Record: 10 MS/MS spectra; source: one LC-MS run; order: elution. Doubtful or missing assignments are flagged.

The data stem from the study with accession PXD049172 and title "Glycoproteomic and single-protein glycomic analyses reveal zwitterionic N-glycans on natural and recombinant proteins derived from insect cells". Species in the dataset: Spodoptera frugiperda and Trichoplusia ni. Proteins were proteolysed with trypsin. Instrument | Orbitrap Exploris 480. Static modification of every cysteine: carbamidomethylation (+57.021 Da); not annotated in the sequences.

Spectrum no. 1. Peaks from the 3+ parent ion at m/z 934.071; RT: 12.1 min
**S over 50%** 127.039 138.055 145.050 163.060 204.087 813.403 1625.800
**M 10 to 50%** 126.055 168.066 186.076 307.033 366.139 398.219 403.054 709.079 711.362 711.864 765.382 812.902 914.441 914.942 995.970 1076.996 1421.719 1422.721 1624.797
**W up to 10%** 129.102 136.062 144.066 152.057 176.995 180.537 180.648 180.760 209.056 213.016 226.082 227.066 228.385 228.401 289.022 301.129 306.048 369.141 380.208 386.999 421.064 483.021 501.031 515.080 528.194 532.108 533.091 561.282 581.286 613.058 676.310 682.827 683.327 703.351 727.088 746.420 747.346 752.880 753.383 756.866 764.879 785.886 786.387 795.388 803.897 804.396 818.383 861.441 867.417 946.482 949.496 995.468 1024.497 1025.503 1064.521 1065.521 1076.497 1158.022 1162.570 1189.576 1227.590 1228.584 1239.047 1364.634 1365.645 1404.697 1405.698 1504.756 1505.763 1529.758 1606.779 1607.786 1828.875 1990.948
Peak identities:
y7 746.420
y8 +D 861.441
y9 +Y 1024.497
y10++ +H 581.286
b3 +LFH 398.219
b4 +Y 561.282
b5 +D 676.310
b6 +A 747.346
b7 +A 818.383
b8 +K 946.482
y1-H2O 129.102
b3-H2O 380.208
HexNAc fragment oxonium 138.055
HexNAc fragment oxonium 144.066
HexNAc-2H2O oxonium 168.066
HexNAc-H2O oxonium 186.076
HexNAc oxonium 204.087
HexHexNAc oxonium 366.139
Hex2HexNAc oxonium 528.194
Y0++ 711.362
Y1++ 812.902
Y2++ 914.441
Y3++ 995.468
Y4++ 1076.497
Y0 1421.719
Y1 1624.797
Y0++ isotope 711.864
Y1++ isotope 813.403
y9 isotope 1025.503
Y4++ isotope 1076.996
Y0 isotope 1422.721
Y1 isotope 1625.800
Top candidate: LFHYDAAKN[Glycan:HexNAc2Hex6]QSK 90%
Modified residues: an N-glycan of composition HexNAc2Hex6 on N9 | Chemical formula: C116H182N20O59 | Observed mass: 2799.191 Da | Order not fixed by the main ion series: L1-F2, N9-K12

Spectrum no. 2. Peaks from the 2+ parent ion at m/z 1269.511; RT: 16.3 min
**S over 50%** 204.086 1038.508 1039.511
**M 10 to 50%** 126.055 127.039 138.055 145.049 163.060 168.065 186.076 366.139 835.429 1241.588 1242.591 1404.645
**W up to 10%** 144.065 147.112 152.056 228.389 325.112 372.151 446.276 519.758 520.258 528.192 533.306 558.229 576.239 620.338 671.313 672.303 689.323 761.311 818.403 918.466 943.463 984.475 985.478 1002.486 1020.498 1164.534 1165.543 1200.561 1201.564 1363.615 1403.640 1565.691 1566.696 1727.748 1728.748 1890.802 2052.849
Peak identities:
y1 +K 147.112
y3 +WL 446.276
y4 +S 533.306
y5 +S 620.338
b5 576.239
b6 +L 689.323
b4-H2O 372.151
b5-H2O 558.229
b6-H2O 671.313
b6-NH3 672.303
HexNAc fragment oxonium 138.055
HexNAc fragment oxonium 144.065
HexNAc-2H2O oxonium 168.065
HexNAc-H2O oxonium 186.076
HexNAc oxonium 204.086
HexHexNAc oxonium 366.139
Y1++ 519.758
Hex2HexNAc oxonium 528.192
Y0 835.429
Y1 1038.508
Y2 1241.588
Y3 1403.640
Y4 1565.691
Y5 1727.748
Y1++ isotope 520.258
Y1 isotope 1039.511
Y2 isotope 1242.591
Top candidate: TN[Glycan:HexNAc2Hex8]SSWLK 90%
Modified residues: an N-glycan of composition HexNAc2Hex8 on N2 | Chemical formula: C101H164N12O62 | Observed mass: 2537.007 Da | Order not fixed by the main ion series: T1-N2

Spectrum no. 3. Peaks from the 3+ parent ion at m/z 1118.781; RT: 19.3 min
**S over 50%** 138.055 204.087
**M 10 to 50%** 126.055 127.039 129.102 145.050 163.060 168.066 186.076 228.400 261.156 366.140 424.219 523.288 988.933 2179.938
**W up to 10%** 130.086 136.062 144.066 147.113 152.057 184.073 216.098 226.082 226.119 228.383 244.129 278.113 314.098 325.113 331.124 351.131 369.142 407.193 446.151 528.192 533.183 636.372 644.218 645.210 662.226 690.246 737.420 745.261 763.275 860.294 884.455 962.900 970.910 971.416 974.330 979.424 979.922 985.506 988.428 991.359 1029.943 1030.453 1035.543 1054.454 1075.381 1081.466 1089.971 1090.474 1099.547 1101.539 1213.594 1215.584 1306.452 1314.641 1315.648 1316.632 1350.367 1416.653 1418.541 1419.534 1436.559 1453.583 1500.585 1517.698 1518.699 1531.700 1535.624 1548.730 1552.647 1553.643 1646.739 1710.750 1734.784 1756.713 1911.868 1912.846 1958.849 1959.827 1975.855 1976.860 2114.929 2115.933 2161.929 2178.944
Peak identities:
y1 +K 147.113
y2 +N 261.156
y3 +Y 424.219
y4 +V 523.288
y5 +L 636.372
y6 +T 737.420
y7 +M[Oxidation] 884.455
y8 +T 985.506
y9 +N 1099.547
y10 +N 1213.594
y11 +T 1314.641
b2 +TN 216.098
b3 +D 331.124
b4 +D 446.151
b5 +S 533.183
b6 +E 662.226
b7 +T 763.275
b9 +NN 991.359
b13 1453.583
b14 +V 1552.647
y1-H2O 129.102
y1-NH3 130.086
y2-NH3 244.129
y3-NH3 407.193
y9-CH4SO 1035.543
b3-NH3 314.098
b6-H2O 644.218
b7-H2O 745.261
b8-NH3 860.294
b9-NH3 974.330
b10-NH3 1075.381
b13-NH3 1436.559
b14-NH3 1535.624
HexNAc fragment oxonium 138.055
HexNAc fragment oxonium 144.066
HexNAc-2H2O oxonium 168.066
HexNAc-H2O oxonium 186.076
HexNAc oxonium 204.087
HexHexNAc oxonium 366.140
Hex2HexNAc oxonium 528.192
Y0++ 988.428
Y1++ 1089.971
Y0 1975.855
Y1 2178.944
internal-YN 278.113
Y0++ isotope 988.933
y11 isotope 1315.648
b14 isotope 1553.643
Y0 isotope 1976.860
Top candidate: TNDDSETN[Glycan:HexNAc2Hex6]NTM[Oxidation]TLVYNK 90%
Modified residues: an N-glycan of composition HexNAc2Hex6 on N8 and oxidation on M11 | Chemical formula: C131H212N24O75S | Observed mass: 3353.321 Da | Order not fixed by the main ion series: T1-N2

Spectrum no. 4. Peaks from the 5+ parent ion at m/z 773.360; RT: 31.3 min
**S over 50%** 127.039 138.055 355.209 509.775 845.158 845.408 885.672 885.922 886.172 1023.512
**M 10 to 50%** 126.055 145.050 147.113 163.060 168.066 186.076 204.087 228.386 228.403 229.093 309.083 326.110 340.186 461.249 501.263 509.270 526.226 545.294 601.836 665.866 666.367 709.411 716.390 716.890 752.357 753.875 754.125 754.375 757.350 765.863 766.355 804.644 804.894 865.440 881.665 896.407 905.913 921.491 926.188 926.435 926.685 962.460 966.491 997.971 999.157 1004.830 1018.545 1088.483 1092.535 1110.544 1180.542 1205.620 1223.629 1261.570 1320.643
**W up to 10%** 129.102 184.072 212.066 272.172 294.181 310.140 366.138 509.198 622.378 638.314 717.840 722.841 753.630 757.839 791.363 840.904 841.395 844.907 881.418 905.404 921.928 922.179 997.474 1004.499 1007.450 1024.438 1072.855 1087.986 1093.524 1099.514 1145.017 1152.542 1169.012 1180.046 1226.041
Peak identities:
y2 +PR 272.172
y5 +PPR 622.378
y6 +S 709.411
y6++ 355.209
y8 +PD 921.491
y8++ 461.249
y9 +P 1018.545
y9++ 509.775
y9+++ 340.186
y10++ +A 545.294
y11++ +L 601.836
y12++ +Q 665.866
y13++ +T 716.390
y9-NH3++ 501.263
HexNAc fragment oxonium 138.055
HexNAc-2H2O oxonium 168.066
HexNAc-H2O oxonium 186.076
HexNAc oxonium 204.087
HexHexNAc oxonium 366.138
Y1++++ 753.630
Y3++++ 844.907
Y1+++ 1004.499
internal-PPD 310.140
y12++ isotope 666.367
y13++ isotope 716.890
Y1+++ isotope 1004.830
Top candidate: RRGEEN[Glycan:HexNAc2Hex4]VTFCQTQLAPPDSPPRPR 90%
Modified residues: an N-glycan of composition HexNAc2Hex4 on N6 | Chemical formula: C158H256N42O68S | Observed mass: 3861.764 Da | Order not fixed by the main ion series: R1-Q11, P17-D18, P20-R22, P23-R24

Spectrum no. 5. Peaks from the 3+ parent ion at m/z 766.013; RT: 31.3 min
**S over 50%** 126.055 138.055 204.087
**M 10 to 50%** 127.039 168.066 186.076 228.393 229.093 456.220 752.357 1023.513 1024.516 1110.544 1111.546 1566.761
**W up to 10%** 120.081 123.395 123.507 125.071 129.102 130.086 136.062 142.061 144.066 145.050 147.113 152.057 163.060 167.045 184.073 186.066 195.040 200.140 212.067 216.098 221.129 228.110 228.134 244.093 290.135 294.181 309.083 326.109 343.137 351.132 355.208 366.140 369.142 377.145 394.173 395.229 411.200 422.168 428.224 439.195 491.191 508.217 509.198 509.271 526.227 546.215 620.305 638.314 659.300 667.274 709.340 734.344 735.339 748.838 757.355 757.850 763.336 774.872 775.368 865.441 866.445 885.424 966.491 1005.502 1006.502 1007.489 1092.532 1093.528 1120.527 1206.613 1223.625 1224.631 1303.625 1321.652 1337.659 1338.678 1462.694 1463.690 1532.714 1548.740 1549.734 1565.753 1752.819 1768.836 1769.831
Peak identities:
y1 +K 147.113
y2 +F 294.181
y3 +T 395.229
y4 +N 509.271
y5 +E 638.314
y6 +N 752.357
y7 +L 865.441
y8 +T 966.491
y9 +G 1023.513
y10 +S 1110.544
y11 +I 1223.625
y12 +N 1337.659
b2 +NN 229.093
b3 +N 343.137
b4 +I 456.220
y1-H2O 129.102
y1-NH3 130.086
y5-H2O 620.305
y6-H2O 734.344
y9-H2O 1005.502
y10-H2O 1092.532
b2-NH3 212.067
b3-NH3 326.109
b4-NH3 439.195
b5-NH3 526.227
a4 428.224
HexNAc fragment oxonium 138.055
HexNAc fragment oxonium 144.066
HexNAc-2H2O oxonium 168.066
HexNAc-H2O oxonium 186.076
HexNAc oxonium 204.087
HexHexNAc oxonium 366.140
Y0 1565.753
Y1 1768.836
internal-NI-CO 200.140
internal-NT 216.098
internal-NI 228.134
internal-NE 244.093
imm. F 120.081
y7 isotope 866.445
y9 isotope 1024.516
y10 isotope 1111.546
y11 isotope 1224.631
Top candidate: NNN[Glycan:HexNAc2Hex2]ISGTLNENTFK 90%
Modified residues: an N-glycan of composition HexNAc2Hex2 on N3 | Chemical formula: C93H150N22O45 | Observed mass: 2295.017 Da | Order not fixed by the main ion series: none

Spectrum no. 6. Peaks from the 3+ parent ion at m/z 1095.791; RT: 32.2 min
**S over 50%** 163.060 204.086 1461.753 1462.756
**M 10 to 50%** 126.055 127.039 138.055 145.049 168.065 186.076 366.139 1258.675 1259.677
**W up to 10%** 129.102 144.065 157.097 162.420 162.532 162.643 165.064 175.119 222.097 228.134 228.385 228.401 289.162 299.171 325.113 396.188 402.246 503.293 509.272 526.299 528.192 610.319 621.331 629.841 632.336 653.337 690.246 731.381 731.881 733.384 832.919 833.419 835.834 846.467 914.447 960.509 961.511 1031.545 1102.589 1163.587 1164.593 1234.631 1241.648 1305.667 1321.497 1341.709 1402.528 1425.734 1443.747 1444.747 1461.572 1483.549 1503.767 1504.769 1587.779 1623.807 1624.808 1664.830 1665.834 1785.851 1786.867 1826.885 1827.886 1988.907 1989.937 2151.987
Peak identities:
y1 +R 175.119
y2 +N 289.162
y3 +L 402.246
y4 +T 503.293
y5 +E 632.336
y6 +T 733.384
y7 +L 846.467
y8 +N 960.509
y9 +A 1031.545
y10 +A 1102.589
b2 +GV 157.097
b3 +A 228.134
b4 +A 299.171
b6 +NL 526.299
b5-NH3 396.188
b6-NH3 509.272
b7-NH3 610.319
a2 129.102
HexNAc fragment oxonium 138.055
HexNAc fragment oxonium 144.065
HexNAc-2H2O oxonium 168.065
HexNAc-H2O oxonium 186.076
HexNAc oxonium 204.086
HexHexNAc oxonium 366.139
Hex2HexNAc oxonium 528.192
Y0++ 629.841
Y1++ 731.381
Y2++ 832.919
Y0 1258.675
Y1 1461.753
Y2 1664.830
Y3 1826.885
Y1++ isotope 731.881
Y2++ isotope 833.419
y8 isotope 961.511
Y0 isotope 1259.677
Y1 isotope 1462.756
Y2 isotope 1665.834
Y3 isotope 1827.886
Top candidate: GVAAN[Glycan:HexNAc2Hex10]LTETLNR 90%
Modified residues: an N-glycan of composition HexNAc2Hex10 on N5 | Chemical formula: C128H217N19O79 | Observed mass: 3284.351 Da | Order not fixed by the main ion series: G1-V2

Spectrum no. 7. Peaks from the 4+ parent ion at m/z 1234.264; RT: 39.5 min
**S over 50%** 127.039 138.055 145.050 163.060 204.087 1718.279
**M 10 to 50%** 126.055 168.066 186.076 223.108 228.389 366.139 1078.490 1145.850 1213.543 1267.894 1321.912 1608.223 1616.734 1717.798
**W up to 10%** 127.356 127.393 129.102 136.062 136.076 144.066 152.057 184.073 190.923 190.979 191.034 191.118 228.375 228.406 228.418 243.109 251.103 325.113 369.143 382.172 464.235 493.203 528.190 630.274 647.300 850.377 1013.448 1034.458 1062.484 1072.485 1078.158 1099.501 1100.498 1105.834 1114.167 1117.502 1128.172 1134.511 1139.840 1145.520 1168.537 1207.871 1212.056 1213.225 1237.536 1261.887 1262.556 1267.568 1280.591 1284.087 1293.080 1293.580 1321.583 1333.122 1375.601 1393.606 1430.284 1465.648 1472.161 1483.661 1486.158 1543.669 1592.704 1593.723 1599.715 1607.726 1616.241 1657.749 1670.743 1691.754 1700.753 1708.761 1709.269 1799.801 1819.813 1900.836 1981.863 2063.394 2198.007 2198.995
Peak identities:
y6 647.300
y9 +HSY 1034.458
y11 +LD 1262.556
b2 +SY 251.103
b4 +NQ 493.203
b11 1393.606
b13 +QA 1592.704
b18 2198.007
b18++ 1099.501
b21++ +HSY 1293.080
b25++ 1486.158
y1-H2O 129.102
y6-NH3 630.274
b11-H2O 1375.601
b21-H2O++ 1284.087
a2 223.108
HexNAc fragment oxonium 138.055
HexNAc fragment oxonium 144.066
HexNAc-2H2O oxonium 168.066
HexNAc-H2O oxonium 186.076
HexNAc oxonium 204.087
HexHexNAc oxonium 366.139
Hex2HexNAc oxonium 528.190
Y1+++ 1145.520
Y2+++ 1213.225
Y0++ 1616.241
Y1++ 1717.798
imm. Y 136.076
b21++ isotope 1293.580
b18 isotope 2198.995
Top candidate: SYNQYDVEEHKQATYLLDHSYPSSDN[Glycan:HexNAc2Hex8]K 90%
Modified residues: an N-glycan of composition HexNAc2Hex8 on N26 | Chemical formula: C205H309N39O101 | Observed mass: 4933.027 Da | Order not fixed by the main ion series: S1-Y2, N3-Q4, Y5-K11, Q12-A13, T14-L16, L17-D18, H19-Y21, P22-D25, N26-K27

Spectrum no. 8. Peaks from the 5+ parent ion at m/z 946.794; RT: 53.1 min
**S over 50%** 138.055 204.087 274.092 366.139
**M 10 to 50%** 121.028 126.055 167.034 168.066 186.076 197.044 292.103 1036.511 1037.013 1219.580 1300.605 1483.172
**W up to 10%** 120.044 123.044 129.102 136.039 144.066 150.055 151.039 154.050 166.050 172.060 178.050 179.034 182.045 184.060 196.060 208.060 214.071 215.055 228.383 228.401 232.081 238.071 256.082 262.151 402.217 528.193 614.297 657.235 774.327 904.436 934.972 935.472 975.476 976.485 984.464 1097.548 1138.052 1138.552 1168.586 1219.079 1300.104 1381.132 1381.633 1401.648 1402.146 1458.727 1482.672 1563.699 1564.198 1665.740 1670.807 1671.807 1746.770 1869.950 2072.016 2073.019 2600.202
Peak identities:
y2 +SR 262.151
b3 +KLC 402.217
b5 +PD 614.297
b6 +C 774.327
b8 +PL 984.464
b9 +L 1097.548
b10 +A 1168.586
HexNAc fragment oxonium 138.055
HexNAc fragment oxonium 144.066
HexNAc-2H2O oxonium 168.066
HexNAc-H2O oxonium 186.076
HexNAc oxonium 204.087
NeuAc-H2O oxonium 274.092
NeuAc oxonium 292.103
HexHexNAc oxonium 366.139
Hex2HexNAc oxonium 528.193
HexHexNAcNeuAc oxonium 657.235
Y0++ 934.972
Y1++ 1036.511
Y2++ 1138.052
Y3++ 1219.079
Y4++ 1300.104
Y5++ 1381.132
Y1 2072.016
Y0++ isotope 935.472
Y1++ isotope 1037.013
Y2++ isotope 1138.552
Y3++ isotope 1219.580
Y4++ isotope 1300.605
Y5++ isotope 1381.633
Y1 isotope 2073.019
Top candidate: KLCPDCPLLAPLN[Glycan:HexNAc5Hex6NeuAc3]DSR 90%
Modified residues: an N-glycan of composition HexNAc5Hex6NeuAc3 on N13 | Chemical formula: C188H309N31O104S2 | Observed mass: 4728.934 Da | Order not fixed by the main ion series: K1-C3, P4-D5, P7-L8, P11-D14, S15-R16

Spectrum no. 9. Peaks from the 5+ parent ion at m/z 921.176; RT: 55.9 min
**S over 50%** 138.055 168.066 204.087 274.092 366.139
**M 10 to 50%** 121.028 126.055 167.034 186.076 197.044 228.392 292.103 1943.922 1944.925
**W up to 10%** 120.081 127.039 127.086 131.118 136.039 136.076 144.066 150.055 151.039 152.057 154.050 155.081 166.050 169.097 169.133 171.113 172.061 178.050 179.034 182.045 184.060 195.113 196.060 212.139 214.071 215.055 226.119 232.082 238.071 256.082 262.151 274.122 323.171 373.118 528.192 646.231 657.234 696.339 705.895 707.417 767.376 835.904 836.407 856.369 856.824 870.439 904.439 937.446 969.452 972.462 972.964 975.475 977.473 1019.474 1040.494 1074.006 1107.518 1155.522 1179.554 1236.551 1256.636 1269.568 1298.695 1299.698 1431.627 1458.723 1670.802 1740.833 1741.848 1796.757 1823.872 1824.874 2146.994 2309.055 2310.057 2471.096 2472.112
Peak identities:
y2 +SR 262.151
b2 +LC 274.122
b5 +PDC 646.231
b7 +PL 856.369
b8 +L 969.452
b9 +A 1040.494
HexNAc fragment oxonium 138.055
HexNAc fragment oxonium 144.066
HexNAc-2H2O oxonium 168.066
HexNAc-H2O oxonium 186.076
HexNAc oxonium 204.087
NeuAc-H2O oxonium 274.092
NeuAc oxonium 292.103
HexHexNAc oxonium 366.139
Hex2HexNAc oxonium 528.192
HexHexNAcNeuAc oxonium 657.234
Y1++ 972.462
Y2++ 1074.006
Y0 1740.833
Y1 1943.922
Y2 2146.994
Y3 2309.055
Y4 2471.096
internal-AP 169.097
internal-CPD 373.118
internal-PDCPLL 696.339
Y1++ isotope 972.964
Y1 isotope 1944.925
Y3 isotope 2310.057
Y4 isotope 2472.112
Top candidate: LCPDCPLLAPLN[Glycan:HexNAc5Hex6NeuAc3]DSR 90%
Modified residues: an N-glycan of composition HexNAc5Hex6NeuAc3 on N12 | Chemical formula: C182H297N29O103S2 | Observed mass: 4600.844 Da | Order not fixed by the main ion series: L1-C2, P3-C5, P6-L7, P10-D13, S14-R15

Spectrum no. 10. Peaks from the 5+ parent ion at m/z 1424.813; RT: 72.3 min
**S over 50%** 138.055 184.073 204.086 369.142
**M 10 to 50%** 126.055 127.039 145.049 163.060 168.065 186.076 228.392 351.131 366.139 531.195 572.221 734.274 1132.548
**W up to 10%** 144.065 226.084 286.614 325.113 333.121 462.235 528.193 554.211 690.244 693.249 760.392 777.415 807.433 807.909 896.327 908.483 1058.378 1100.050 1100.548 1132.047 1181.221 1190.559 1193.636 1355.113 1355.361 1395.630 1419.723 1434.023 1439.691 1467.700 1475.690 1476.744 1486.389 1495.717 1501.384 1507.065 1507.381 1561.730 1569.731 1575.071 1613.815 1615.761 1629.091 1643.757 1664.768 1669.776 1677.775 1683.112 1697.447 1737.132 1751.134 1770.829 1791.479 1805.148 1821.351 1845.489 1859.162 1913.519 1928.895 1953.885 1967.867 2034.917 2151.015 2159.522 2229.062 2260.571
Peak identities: none
Top candidate: no reliable match
Observed mass: 7119.029 Da